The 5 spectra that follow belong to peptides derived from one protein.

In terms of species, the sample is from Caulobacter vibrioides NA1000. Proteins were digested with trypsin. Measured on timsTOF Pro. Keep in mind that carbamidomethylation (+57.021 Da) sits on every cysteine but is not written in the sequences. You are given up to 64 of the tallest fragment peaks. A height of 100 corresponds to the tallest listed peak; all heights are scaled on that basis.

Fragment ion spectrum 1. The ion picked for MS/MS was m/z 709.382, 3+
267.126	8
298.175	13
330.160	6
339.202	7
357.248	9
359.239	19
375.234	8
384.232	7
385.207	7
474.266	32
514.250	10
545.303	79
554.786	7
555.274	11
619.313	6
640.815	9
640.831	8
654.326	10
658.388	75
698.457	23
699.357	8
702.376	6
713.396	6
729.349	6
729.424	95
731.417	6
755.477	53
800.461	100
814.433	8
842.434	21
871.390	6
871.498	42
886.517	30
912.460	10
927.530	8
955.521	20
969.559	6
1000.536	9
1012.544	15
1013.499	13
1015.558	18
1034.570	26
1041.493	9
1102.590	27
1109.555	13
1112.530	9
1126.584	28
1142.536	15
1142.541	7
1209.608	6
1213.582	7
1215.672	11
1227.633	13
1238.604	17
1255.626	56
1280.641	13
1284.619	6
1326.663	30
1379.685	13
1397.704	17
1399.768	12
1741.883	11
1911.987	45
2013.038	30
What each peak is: 359.239 = y(3), 474.266 = y(4), 545.303 = y(5), 658.388 = y(6), 729.424 = y(7), 800.461 = y(8), 871.498 = y(9), 1000.536 = y(10), 1741.883 = y(17), 1911.987 = y(19), 2013.038 = y(20), 713.396 = b(7), 842.434 = b(8), 955.521 = b(9), 1012.544 = b(10), 1126.584 = b(11), 1255.626 = b(12), 1326.663 = b(13), 1397.704 = b(14), 699.357 = b(14)²⁺, 1109.555 = b(11)-NH3, 554.786 = b(11)-H2O²⁺, 1238.604 = b(12)-NH3, 619.313 = b(12)-H2O²⁺, 1379.685 = b(14)-H2O, 927.530 = a(9), 1227.633 = a(12)
Interpretation: LTGLGRDEIGNEAAALADAIR, 99%
Another precursor seems to contribute: TTISEMGPLLLSR (2+), giving 375.234 = y(3), 698.457 = y(6), 755.477 = y(7), 886.517 = y(8), 1015.558 = y(9), 1102.590 = y(10), 1215.672 = y(11)

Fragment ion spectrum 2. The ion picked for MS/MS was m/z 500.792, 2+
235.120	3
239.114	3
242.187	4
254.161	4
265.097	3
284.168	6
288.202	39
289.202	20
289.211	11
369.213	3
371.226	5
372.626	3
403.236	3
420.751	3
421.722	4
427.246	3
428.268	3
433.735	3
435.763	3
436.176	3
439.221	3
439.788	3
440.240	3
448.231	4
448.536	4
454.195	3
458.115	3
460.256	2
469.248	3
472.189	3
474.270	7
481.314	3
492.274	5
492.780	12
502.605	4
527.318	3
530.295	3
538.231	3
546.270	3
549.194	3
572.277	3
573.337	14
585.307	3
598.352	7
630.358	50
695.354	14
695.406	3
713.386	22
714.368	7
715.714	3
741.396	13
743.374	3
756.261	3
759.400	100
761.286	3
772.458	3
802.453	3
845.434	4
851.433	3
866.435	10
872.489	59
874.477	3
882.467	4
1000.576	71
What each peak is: 288.202 = y(2), 403.236 = y(3), 474.270 = y(4), 573.337 = y(5), 630.358 = y(6), 759.400 = y(7), 872.489 = y(8), 242.187 = b(2), 371.226 = b(3), 527.318 = b(5), 598.352 = b(6), 713.386 = b(7), 741.396 = y(7)-H2O, 492.274 = precursor-NH3²⁺, 1000.576 = precursor
Interpretation: KIEGVADIR, 99%

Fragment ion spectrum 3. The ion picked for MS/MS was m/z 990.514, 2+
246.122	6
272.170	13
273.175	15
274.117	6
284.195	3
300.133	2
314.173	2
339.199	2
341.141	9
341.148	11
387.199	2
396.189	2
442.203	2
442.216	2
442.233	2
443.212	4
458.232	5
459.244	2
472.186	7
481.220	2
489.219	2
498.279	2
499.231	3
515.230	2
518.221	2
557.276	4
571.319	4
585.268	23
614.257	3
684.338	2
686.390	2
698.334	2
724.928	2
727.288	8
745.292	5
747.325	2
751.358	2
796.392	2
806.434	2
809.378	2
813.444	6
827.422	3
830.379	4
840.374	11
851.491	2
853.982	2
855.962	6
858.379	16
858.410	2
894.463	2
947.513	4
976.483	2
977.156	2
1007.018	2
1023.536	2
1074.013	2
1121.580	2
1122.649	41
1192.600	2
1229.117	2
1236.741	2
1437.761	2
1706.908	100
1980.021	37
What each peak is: 272.170 = y(2), 387.199 = y(3), 458.232 = y(4), 571.319 = y(5), 813.444 = y(7), 1122.649 = y(10), 1706.908 = y(16), 274.117 = b(2), 442.203 = b(4), 499.231 = b(5), 614.257 = b(6), 745.292 = b(7), 858.379 = b(8), 481.220 = b(5)-H2O, 727.288 = b(7)-H2O, 840.374 = b(8)-H2O, 246.122 = a(2), 830.379 = a(8), 1980.021 = precursor, 341.148 = PAGD internal, 472.186 = PAGDM internal, 585.268 = PAGDML internal
Interpretation: SWPAGDMLPLVELIADPR, 99%

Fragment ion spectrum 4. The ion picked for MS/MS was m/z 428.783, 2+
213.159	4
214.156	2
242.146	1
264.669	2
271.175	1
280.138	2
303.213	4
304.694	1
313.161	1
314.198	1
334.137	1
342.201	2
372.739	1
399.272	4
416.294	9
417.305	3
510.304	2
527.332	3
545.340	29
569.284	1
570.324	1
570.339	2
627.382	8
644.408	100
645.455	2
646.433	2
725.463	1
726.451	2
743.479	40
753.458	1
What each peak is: 303.213 = y(2), 416.294 = y(3), 545.340 = y(4), 644.408 = y(5), 743.479 = y(6), 213.159 = b(2), 399.272 = y(3)-NH3, 527.332 = y(4)-H2O, 627.382 = y(5)-NH3, 314.198 = y(5)-NH3²⁺, 725.463 = y(6)-H2O, 726.451 = y(6)-NH3, 342.201 = VEL internal
Interpretation: IVVELKR, 99%

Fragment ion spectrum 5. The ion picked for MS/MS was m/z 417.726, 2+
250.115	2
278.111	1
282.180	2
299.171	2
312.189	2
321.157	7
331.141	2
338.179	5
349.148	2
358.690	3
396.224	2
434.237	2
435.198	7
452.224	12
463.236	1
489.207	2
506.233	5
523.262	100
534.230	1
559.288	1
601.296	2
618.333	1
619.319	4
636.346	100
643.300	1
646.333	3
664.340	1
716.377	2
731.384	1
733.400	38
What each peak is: 338.179 = y(2), 452.224 = y(3), 523.262 = y(4), 636.346 = y(5), 733.400 = y(6), 312.189 = b(3), 321.157 = y(2)-NH3, 435.198 = y(3)-NH3, 506.233 = y(4)-NH3, 619.319 = y(5)-NH3, 716.377 = y(6)-NH3, 358.690 = y(6)-NH3²⁺, 643.300 = b(6)-NH3, 278.111 = NY internal, 282.180 = PLA internal, 299.171 = LAN internal, 349.148 = ANY internal, 396.224 = PLAN internal, 559.288 = PLANY internal
Interpretation: TPLANYR, 99%

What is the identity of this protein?
DNA gyrase subunit A (gyrA, A0A0H3C8L4).

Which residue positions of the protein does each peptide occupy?
KIEGVADIR (293-301), IVVELKR (311-317), SWPAGDMLPLVELIADPR (422-439), LTGLGRDEIGNEAAALADAIR (466-486), TPLANYR (552-558).

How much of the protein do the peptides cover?
62 of 919 residues; coverage 7%.